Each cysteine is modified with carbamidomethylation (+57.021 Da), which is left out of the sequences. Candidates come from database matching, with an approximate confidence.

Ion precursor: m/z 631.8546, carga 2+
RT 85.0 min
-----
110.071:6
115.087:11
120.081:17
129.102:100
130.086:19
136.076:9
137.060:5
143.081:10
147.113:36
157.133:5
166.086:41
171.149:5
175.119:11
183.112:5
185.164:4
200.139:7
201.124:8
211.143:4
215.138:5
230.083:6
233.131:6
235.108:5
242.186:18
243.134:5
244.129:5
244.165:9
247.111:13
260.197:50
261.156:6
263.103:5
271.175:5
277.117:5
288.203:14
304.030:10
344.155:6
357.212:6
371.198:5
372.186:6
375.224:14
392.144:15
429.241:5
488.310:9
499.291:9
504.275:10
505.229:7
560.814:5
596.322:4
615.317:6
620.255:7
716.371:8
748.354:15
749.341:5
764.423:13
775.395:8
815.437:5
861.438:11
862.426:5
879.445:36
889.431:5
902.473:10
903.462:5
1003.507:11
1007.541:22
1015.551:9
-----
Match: AALKDFEIDLK
Estimated probability: 99%
Elemental formula: C58H95N13O18 | Explained intensity: 63% | Observed mass: 1261.695 Da
Interpreted peaks:
-----
110.071:6 n/a
115.087:11 a2
120.081:17 immonium F
129.102:100 y1-H2O
130.086:19 y1-NH3
136.076:9 n/a
137.060:5 n/a
143.081:10 b2
147.113:36 y1
157.133:5 n/a
166.086:41 n/a
171.149:5 n/a
175.119:11 n/a
183.112:5 n/a
185.164:4 n/a
200.139:7 n/a
201.124:8 n/a
211.143:4 n/a
215.138:5 internal EI-CO
230.083:6 n/a
233.131:6 n/a
235.108:5 internal DF-CO
242.186:18 y2-H2O
243.134:5 internal EI
244.129:5 internal KD
244.165:9 n/a
247.111:13 n/a
260.197:50 y2
261.156:6 n/a
263.103:5 internal DF
271.175:5 n/a
277.117:5 internal FE
288.203:14 n/a
304.030:10 n/a
344.155:6 n/a
357.212:6 y3-H2O
371.198:5 n/a
372.186:6 n/a
375.224:14 y3
392.144:15 internal DFE
429.241:5 n/a
488.310:9 y4
499.291:9 b5
504.275:10 y8++
505.229:7 internal DFEI
560.814:5 y9++
596.322:4 n/a
615.317:6 n/a
620.255:7 n/a
716.371:8 n/a
748.354:15 n/a
749.341:5 n/a
764.423:13 y6
775.395:8 b7
815.437:5 n/a
861.438:11 y7-H2O
862.426:5 y7-NH3
879.445:36 y7
889.431:5 n/a
902.473:10 n/a
903.462:5 n/a
1003.507:11 b9
1007.541:22 y8
1015.551:9 n/a
-----
Probably mixed in: VM[+15.9949]LSVTWNAPK/2 at m/z 631.34, with y2 244.17 | b2 247.11 | y6 716.37 | y7 815.44 | y8 902.47 | y9 1015.55

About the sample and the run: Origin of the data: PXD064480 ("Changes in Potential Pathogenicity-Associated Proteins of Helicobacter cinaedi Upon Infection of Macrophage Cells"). The sample analysed here came from Helicobacter cinaedi CCUG 18818 = ATCC BAA-847. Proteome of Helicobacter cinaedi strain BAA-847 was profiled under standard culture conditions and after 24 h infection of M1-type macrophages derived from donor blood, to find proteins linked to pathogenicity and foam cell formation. Conditions of this sample: strain: ATCC BAA-847. Digestion enzyme: trypsin. Instrument: Q Exactive HF.